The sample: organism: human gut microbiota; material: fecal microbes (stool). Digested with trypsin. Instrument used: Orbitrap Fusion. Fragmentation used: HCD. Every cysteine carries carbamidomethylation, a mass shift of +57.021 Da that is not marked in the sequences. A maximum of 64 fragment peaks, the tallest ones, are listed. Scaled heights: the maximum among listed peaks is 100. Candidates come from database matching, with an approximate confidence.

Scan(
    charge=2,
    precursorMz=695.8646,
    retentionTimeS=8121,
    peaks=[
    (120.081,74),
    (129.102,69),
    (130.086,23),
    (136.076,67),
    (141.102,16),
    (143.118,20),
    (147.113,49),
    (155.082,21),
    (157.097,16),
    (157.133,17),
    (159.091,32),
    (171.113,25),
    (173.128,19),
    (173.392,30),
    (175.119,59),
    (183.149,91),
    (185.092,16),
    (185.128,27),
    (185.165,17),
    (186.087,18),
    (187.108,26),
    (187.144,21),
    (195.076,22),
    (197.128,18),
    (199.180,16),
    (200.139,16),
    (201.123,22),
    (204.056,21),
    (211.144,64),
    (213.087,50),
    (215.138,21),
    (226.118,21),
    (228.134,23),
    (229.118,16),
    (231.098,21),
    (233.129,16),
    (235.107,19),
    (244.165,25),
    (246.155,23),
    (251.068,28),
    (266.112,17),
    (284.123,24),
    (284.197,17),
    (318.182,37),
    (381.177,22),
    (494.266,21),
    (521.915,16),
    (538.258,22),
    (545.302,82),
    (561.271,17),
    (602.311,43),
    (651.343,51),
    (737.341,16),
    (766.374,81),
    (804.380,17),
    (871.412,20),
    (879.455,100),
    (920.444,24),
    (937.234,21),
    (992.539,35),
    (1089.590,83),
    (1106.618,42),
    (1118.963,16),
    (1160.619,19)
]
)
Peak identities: {"175.119": "y1", "246.155": "y2", "538.258": "y4", "651.343": "y5", "766.374": "y6", "879.455": "y7", "992.539": "y8", "1089.590": "y9", "545.302": "y9²⁺", "1160.619": "y10", "231.098": "b2", "213.087": "b2-H2O", "284.123": "b3-H2O", "381.177": "b4-H2O", "494.266": "b5-H2O", "136.076": "Imm-Y"}
ID: ETAPLLDIYEAR
Probability: 0.99
Modifications: none | Chemical formula: C62H99N15O21 | Theoretical neutral mass: 1389.7140 Da | Mass error: +0.5 ppm | Intensity explained: 37% | Bonds covered: 9 of 11 | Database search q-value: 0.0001 | Neutral mass: 1389.715 Da